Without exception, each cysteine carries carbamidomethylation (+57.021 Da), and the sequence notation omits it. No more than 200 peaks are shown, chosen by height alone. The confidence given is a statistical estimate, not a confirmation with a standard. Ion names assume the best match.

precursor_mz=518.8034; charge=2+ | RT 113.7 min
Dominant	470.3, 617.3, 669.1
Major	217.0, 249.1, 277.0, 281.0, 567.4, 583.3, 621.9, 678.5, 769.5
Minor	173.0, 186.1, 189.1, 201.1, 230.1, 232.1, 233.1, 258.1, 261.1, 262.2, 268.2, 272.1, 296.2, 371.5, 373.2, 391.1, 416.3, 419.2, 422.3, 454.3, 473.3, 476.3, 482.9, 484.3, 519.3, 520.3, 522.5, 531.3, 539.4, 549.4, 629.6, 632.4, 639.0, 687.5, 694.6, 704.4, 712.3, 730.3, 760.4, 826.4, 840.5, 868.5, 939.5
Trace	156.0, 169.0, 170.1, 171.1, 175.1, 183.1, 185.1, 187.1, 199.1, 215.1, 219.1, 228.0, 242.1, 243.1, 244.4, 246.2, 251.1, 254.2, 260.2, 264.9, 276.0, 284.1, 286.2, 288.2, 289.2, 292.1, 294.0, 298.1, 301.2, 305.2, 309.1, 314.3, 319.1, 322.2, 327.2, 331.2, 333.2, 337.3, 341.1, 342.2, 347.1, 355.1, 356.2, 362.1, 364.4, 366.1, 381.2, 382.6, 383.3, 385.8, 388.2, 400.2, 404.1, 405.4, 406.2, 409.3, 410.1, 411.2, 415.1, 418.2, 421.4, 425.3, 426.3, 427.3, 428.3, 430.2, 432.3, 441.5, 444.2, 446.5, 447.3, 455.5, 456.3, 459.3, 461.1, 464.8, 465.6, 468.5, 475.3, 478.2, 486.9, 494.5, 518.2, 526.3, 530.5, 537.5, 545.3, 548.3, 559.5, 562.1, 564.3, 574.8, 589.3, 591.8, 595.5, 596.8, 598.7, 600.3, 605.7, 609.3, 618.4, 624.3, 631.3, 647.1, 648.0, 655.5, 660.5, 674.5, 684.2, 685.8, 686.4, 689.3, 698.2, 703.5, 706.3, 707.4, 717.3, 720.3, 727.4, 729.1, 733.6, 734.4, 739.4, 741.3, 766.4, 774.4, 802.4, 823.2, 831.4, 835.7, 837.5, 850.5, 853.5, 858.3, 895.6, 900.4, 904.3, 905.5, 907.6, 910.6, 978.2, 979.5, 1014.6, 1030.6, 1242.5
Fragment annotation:
169.0 → b2
175.1 → y1
254.2 → y2-H2O
268.2 → b3
272.1 → y2
356.2 → y3-NH3
373.2 → y3
454.3 → b4
470.3 → y4
539.4 → a5
549.4 → b5-H2O
567.4 → b5
583.3 → y5
769.5 → y6
850.5 → y7-H2O
868.5 → y7
Plausible peptides:
* APVWIPTPR [99%]
Modified residues: none; Calculated mass: 1035.5866 Da; Mass error: +5.5 ppm; Measured neutral mass: 1035.592 Da; Residues the ladder does not order: A1-P2

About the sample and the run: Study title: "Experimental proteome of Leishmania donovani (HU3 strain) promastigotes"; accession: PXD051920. Derived from Leishmania donovani. Experimental condition: strain: HU3; material: promastigote cells; time: mid-logarithmic growth phase; medium: RPMI with 10% fetal bovine serum and hemin. Digested with trypsin. The instrument used was LTQ Orbitrap Velos. Fragment tolerance: 0.5 m/z.